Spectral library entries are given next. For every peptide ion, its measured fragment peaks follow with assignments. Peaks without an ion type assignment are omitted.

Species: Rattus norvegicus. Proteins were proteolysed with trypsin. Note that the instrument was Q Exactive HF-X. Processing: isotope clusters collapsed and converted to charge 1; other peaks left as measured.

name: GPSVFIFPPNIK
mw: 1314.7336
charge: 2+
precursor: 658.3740
mz: [120.081,127.086,129.103,130.087,147.112,155.081,224.102,242.112,313.186,323.171,341.184,471.294,568.347,715.419,828.497,975.578]
ab: [18,25,20,13,22,28,23,27,12,14,8,12,100,37,12,18]
ion: ["imm(F)","a2","y1-H2O","y1-NH3","y1","b2","b3-H2O","b3","a4","b4-H2O","b4","y4","y5","y6","y7","y8"]
P(correct): 0.99